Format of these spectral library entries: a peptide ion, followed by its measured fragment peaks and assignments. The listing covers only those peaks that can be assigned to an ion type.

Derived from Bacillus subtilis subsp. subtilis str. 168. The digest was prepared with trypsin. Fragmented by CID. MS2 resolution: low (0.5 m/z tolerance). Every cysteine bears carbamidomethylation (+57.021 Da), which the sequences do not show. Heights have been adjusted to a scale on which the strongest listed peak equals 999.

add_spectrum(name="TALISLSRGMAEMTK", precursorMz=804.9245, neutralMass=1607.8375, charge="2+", ms2=[(796.10,999,"precursor-H2O++"),(1230.69,839,"b12+"),(1210.69,478,"y11+"),(1231.71,472,"b12+ M+1"),(719.09,433,"y13++"),(1361.81,373,"b13+"),(1010.49,316,"y9+"),(1211.73,311,"y11+ M+1"),(1462.90,307,"b14+"),(1030.62,291,"b10+"),(379.25,277,"y3+"),(1362.74,222,"b13+ M+1"),(579.28,215,"y5+"),(767.33,203,"y7+"),(1031.59,197,"b10+ M+1"),(1123.68,151,"y10+"),(286.17,145,"b3+"),(1464.03,142,"b14+ M+1"),(842.49,140,"b8+"),(662.31,132,"y12++"),(1323.75,130,"y12+"),(468.32,121,"b5-H2O+"),(768.29,113,"y7+ M+1"),(580.31,102,"y5+ M+1"),(1011.59,101,"y9+ M+1"),(1124.62,96,"y10+ M+1"),(508.25,93,"y4+"),(605.76,92,"y11++"),(923.59,92,"y8+"),(731.92,90,"b14++"),(754.72,90,"y14++"),(843.53,89,"b8+ M+1")])
Estimated confidence: firm

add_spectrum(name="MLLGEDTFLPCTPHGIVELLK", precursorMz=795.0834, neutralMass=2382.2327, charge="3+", ms2=[(682.60,999,"y12++"),(1013.85,524,"y18++"),(920.88,372,"y16++"),(1070.42,354,"y19++"),(739.16,250,"y13++"),(714.06,223,"y19+++"),(863.38,181,"y15++"),(985.48,119,"y17++"),(1020.61,114,"b9+"),(812.93,102,"y14++"),(1363.85,93,"y12+"),(708.05,88,"y19-H2O+++"),(1005.79,70,"y9+"),(907.43,62,"b8+"),(415.32,60,"b4+"),(1021.57,52,"b9+ M+1"),(742.49,48,"b7-H2O+"),(908.69,46,"y8+"),(1002.67,41,"b9-H2O+"),(1364.90,36,"y12+ M+1")])
Estimated confidence: firm